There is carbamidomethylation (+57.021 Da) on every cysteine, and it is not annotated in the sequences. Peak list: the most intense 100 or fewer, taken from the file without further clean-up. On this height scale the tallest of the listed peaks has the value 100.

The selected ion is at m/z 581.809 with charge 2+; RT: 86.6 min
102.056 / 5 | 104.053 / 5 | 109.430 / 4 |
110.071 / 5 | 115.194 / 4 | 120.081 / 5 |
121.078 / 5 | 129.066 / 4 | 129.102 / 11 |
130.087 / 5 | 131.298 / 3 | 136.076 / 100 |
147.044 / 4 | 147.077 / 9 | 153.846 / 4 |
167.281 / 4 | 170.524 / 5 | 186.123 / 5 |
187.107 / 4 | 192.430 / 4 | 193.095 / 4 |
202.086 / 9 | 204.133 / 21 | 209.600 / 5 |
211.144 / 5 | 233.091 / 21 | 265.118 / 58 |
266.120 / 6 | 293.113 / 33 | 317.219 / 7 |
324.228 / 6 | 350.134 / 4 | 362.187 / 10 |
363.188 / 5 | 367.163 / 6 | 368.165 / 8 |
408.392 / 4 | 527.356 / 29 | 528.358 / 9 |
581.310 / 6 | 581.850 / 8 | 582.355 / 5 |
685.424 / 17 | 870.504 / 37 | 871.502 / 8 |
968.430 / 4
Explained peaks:
204.133,y2 +GK
317.219,y3 +L
527.356,y5 +PL
685.424,y7 +GT
870.504,y9 +GQ
293.113,b2 +YE
350.134,b3 +G
129.102,y1-H2O
130.087,y1-NH3
186.123,y2-H2O
187.107,y2-NH3
265.118,a2
211.144,internal-PL
324.228,internal-PLL
102.056,E immonium
136.076,Y immonium
266.120,a2 M+1
528.358,y5 M+1
871.502,y9 M+1
Assignment: YEGQGTPLLGK, probability 99%
Mods: none
Chemical formula: C52H83N13O17
Calculated mass: 1161.6030 Da
Bond coverage: 6 of 10
Observed mass: 1161.603 Da
Residues whose order the peaks leave open: Y1-E2, G5-T6, P7-L8, G10-K11

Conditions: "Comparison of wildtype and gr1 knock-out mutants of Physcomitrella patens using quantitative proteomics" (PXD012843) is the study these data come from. The sample comes from Physcomitrium patens. The peptides result from digestion with trypsin. MS2 spectra: HCD, acquired on Q Exactive.